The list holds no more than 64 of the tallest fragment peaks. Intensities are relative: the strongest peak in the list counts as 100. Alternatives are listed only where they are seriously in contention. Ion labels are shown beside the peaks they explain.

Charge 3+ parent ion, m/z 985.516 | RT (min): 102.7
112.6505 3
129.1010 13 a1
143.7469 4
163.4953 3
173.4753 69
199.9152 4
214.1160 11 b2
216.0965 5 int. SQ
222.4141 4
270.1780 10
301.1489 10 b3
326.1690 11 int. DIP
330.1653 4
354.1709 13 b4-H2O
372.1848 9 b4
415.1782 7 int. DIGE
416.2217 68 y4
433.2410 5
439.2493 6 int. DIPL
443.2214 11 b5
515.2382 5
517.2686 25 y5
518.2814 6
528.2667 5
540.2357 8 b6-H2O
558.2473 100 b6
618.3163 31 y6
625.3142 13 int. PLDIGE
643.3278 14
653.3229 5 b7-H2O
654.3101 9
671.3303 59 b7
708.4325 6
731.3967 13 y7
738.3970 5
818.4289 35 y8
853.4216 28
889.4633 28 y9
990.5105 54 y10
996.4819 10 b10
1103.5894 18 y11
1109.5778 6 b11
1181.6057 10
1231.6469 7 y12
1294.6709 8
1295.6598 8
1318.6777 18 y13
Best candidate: [Carbamidomethyl]-VGSAADIPLDIGELDLSQLTASLTTPSGR
How sure: 0.75
Alternative assignments: another sequence or form 0.25
Neutral mass: 2953.526 Da

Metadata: The specimen is from Labeo rohita. Sample details: material: intestine tissue; treatment: vehicle (PBS injection); time: 48 hours post infection. Protein digestion was performed with trypsin. Spectra were recorded on Orbitrap Fusion using HCD fragmentation.